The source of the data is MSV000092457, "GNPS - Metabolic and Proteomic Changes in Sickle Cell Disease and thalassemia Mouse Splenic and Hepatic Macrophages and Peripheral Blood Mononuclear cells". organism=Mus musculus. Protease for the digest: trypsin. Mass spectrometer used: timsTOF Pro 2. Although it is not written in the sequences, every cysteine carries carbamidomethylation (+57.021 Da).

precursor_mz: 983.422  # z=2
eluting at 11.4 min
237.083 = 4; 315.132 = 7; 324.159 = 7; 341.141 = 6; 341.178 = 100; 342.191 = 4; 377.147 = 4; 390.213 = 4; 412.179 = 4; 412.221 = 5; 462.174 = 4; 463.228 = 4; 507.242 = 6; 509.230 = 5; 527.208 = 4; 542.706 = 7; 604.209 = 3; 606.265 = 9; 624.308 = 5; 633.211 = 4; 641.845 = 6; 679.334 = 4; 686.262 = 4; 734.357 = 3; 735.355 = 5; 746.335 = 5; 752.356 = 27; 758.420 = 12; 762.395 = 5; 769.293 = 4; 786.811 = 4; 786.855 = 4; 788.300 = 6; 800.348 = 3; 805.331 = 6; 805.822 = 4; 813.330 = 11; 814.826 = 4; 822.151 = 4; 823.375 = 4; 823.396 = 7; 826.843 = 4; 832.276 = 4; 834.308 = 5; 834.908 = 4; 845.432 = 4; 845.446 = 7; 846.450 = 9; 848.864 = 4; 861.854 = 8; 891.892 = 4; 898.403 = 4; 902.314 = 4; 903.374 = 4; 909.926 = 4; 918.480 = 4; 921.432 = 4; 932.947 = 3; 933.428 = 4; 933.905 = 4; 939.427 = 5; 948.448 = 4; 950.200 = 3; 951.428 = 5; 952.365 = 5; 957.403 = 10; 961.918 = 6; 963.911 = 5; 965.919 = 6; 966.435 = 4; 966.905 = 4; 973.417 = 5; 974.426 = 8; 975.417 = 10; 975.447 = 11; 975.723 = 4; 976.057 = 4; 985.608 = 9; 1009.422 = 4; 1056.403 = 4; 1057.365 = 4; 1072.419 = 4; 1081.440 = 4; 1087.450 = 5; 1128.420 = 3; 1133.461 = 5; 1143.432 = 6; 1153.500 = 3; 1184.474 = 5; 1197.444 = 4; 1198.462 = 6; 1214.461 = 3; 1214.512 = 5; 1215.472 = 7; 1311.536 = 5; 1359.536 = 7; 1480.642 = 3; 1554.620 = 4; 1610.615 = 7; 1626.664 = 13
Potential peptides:
  QYKDM(+15.99)M(+15.99)NEAAPQDAPPQ - high
PTMs: oxidation on M5 and oxidation on M6
Elemental formula: C81H124N22O31S2
Calculated monoisotopic mass: 1964.8244 Da
Measured neutral mass: 1964.829 Da
Order not shown by the fragments: Q1-E8, Q12-D13, P16-Q17
Assigned peaks: {"315.13": "internal-NEA", "324.16": "y3-NH3", "341.18": "y3", "412.18": "internal-APQD", "412.22": "y4", "509.23": "y5-H2O", "734.36": "y7-H2O", "752.36": "y7", "769.29": "b13-NH3^2+", "813.33": "b14^2+", "823.40": "y8", "861.85": "b15^2+", "974.43": "precursor-H2O^2+", "1072.42": "b8", "1143.43": "b9", "1197.44": "b10-NH3", "1214.46": "b10", "1311.54": "b11", "1554.62": "b13"}